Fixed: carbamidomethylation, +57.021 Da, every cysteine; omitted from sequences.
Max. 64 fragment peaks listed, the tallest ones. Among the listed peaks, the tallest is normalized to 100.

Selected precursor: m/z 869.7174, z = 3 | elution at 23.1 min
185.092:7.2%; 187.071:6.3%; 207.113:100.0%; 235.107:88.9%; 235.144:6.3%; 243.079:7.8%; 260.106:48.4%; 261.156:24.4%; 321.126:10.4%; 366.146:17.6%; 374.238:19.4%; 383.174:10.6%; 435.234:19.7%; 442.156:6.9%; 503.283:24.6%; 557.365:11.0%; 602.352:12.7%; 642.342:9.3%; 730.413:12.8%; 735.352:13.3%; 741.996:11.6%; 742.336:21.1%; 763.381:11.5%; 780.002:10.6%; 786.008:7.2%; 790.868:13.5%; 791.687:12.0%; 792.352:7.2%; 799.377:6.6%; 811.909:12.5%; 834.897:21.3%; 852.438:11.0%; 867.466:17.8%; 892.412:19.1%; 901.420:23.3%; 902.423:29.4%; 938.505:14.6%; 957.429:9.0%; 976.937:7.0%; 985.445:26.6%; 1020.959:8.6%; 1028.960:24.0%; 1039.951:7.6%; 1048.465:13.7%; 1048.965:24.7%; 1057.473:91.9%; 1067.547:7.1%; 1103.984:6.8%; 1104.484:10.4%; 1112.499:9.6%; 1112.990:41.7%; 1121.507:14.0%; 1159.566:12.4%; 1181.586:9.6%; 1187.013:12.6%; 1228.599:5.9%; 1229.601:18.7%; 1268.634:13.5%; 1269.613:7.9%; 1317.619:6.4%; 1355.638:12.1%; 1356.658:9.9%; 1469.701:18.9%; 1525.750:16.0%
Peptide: SFMQGSGEDAQNSSNEAHQVELNK
Estimated confidence: 0.99
PTMs: none
Chemical formula: C105H163N33O43S
Explained intensity: 69%
Bond coverage: 20 of 23
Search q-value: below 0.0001
Protein match: Endoplasmic reticulum transmembrane protein (NEZAVI_LOCUS12586, A0A9P0HLI7)
Location: 147-170
Species: Nezara viridula
Precursor neutral mass: 2606.130 Da
Fragment annotation:
185.092:7.2% n/a; 187.071:6.3% GE internal; 207.113:100.0% a2+; 235.107:88.9% b2+; 235.144:6.3% n/a; 243.079:7.8% n/a; 260.106:48.4% MQ internal; 261.156:24.4% y2+; 321.126:10.4% n/a; 366.146:17.6% b3+; 374.238:19.4% y3+; 383.174:10.6% n/a; 435.234:19.7% n/a; 442.156:6.9% n/a; 503.283:24.6% y4+; 557.365:11.0% n/a; 602.352:12.7% y5+; 642.342:9.3% n/a; 730.413:12.8% y6+; 735.352:13.3% y13++; 741.996:11.6% n/a; 742.336:21.1% n/a; 763.381:11.5% n/a; 780.002:10.6% n/a; 786.008:7.2% n/a; 790.868:13.5% y14-NH3++; 791.687:12.0% y22+++; 792.352:7.2% n/a; 799.377:6.6% y14++; 811.909:12.5% n/a; 834.897:21.3% y15++; 852.438:11.0% n/a; 867.466:17.8% y7+; 892.412:19.1% y16++; 901.420:23.3% n/a; 902.423:29.4% n/a; 938.505:14.6% y8+; 957.429:9.0% n/a; 976.937:7.0% y18-NH3++; 985.445:26.6% y18++; 1020.959:8.6% n/a; 1028.960:24.0% y19++; 1039.951:7.6% n/a; 1048.465:13.7% y20-H2O++; 1048.965:24.7% y20-NH3++; 1057.473:91.9% y20++; 1067.547:7.1% y9+; 1103.984:6.8% n/a; 1104.484:10.4% n/a; 1112.499:9.6% y21-H2O++; 1112.990:41.7% y21-NH3++; 1121.507:14.0% y21++; 1159.566:12.4% n/a; 1181.586:9.6% y10+; 1187.013:12.6% y22++; 1228.599:5.9% n/a; 1229.601:18.7% n/a; 1268.634:13.5% y11+; 1269.613:7.9% n/a; 1317.619:6.4% n/a; 1355.638:12.1% y12+; 1356.658:9.9% n/a; 1469.701:18.9% y13+; 1525.750:16.0% n/a

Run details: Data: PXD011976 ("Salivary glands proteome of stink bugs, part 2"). Sample origin: Nezara viridula. The sample: material: salivary glands; sex and stage: mature female; extract: soluble protein extract, trypsin digest. The digestion used trypsin. Spectra from Q Exactive Plus.